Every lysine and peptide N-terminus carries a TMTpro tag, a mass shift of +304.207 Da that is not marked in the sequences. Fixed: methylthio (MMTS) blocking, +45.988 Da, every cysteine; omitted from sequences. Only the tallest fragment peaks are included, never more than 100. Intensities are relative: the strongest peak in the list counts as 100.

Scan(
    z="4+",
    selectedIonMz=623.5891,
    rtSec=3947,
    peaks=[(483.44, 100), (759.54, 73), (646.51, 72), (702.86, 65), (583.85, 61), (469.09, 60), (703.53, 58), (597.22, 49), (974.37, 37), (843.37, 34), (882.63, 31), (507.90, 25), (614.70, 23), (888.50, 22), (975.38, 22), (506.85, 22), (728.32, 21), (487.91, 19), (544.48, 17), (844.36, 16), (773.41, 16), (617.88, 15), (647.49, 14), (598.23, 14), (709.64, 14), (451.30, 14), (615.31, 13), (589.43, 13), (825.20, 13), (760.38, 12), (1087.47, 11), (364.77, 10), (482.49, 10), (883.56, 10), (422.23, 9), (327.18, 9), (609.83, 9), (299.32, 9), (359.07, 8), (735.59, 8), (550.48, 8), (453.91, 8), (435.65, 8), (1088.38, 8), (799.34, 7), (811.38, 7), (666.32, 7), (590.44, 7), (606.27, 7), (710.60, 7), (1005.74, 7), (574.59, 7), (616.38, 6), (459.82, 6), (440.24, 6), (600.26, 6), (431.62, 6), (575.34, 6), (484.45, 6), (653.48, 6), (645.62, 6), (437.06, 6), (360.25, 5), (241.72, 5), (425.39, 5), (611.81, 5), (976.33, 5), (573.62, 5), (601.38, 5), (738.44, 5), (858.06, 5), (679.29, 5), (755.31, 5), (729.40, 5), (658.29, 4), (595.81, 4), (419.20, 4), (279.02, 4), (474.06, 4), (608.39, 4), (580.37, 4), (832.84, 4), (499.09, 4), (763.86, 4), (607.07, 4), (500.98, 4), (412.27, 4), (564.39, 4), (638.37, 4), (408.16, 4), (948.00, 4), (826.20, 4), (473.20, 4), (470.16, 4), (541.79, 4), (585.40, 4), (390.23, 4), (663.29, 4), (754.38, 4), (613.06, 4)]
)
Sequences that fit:
1. DIKPDNILMDMN[Deamidated]GHIR | 99%
PTMs: deamidation on N12
Monoisotopic mass: 2490.3220 Da
Precursor mass error: +2.1 ppm
Intensity explained: 50%
Cleavages seen: 11 of 15
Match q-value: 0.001
Protein: Serine/threonine-protein kinase MRCK alpha (CDC42BPA, Q5VT25)
Protein positions: 201-216
Organism: Homo sapiens
Order not shown by the fragments: D1-K3, P4-D5, G13-H14
Marked peaks:
mz,ion
482.49,y4
597.22,y5
299.32,y5++
728.32,y6
364.77,y6++
843.37,y7
422.23,y7++
974.37,y8
487.91,y8++
1087.47,y9
544.48,y9++
763.86,y13++
483.44,b3++
589.43,b5++
646.51,b6++
702.86,b7++
759.54,b8++
882.63,b10++
735.59,b14+++
773.41,b15+++
825.20,b9++ or y7-H2O
598.23,y5 iso1
729.40,y6 iso1
844.36,y7 iso1
975.38,y8 iso1
1088.38,y9 iso1

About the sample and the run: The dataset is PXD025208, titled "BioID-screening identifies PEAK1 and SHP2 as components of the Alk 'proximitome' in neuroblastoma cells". The sample material stems from Homo sapiens. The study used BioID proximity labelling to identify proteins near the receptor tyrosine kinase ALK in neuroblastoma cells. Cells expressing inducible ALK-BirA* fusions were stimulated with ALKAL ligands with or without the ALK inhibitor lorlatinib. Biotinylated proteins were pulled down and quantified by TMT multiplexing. Conditions of this sample: strain: neuroblastoma cell line expressing inducible ALK-BirA*; material: cells; extract: streptavidin pull-down of biotinylated proteins. The peptides result from digestion with trypsin. Peptides were fragmented with CID and the spectra were recorded on Orbitrap Fusion Lumos. MS2 resolution: low (0.5 m/z tolerance).